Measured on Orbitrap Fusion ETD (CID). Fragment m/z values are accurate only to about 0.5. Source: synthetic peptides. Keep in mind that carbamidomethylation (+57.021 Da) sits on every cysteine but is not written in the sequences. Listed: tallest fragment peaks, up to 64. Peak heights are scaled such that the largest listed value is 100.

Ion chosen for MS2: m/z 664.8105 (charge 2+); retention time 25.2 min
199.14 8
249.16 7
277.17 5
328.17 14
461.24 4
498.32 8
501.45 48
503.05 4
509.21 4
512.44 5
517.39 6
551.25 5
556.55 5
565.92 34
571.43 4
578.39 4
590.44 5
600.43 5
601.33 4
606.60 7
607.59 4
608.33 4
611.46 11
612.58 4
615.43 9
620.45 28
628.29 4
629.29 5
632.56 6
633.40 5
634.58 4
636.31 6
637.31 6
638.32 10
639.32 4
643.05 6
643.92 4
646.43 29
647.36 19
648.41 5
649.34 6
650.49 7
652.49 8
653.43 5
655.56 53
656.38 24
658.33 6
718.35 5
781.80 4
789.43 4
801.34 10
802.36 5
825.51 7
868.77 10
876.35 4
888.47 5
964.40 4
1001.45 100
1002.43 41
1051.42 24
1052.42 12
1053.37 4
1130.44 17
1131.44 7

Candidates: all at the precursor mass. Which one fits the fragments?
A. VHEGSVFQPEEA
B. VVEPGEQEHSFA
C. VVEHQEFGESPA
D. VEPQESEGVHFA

B, that is, VVEPGEQEHSFA. b and y ions with a match: 2 for A, 14 for B, 10 for C and 2 for D.

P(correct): 0.99
Fragment assignments: 1001.45 = y9 | 655.56 = prec-H2O 2+ | 501.45 = y9 2+ | 1002.43 = y9 isotope | 565.92 = y10 2+ | 620.45 = b11 2+ | 1130.44 = y10 | 328.17 = b3 | 611.46 = b11-H2O 2+ or b6 | 615.43 = y11 2+ | 199.14 = b2 | 1131.44 = y10 isotope | 718.35 = y6 | 461.24 = y4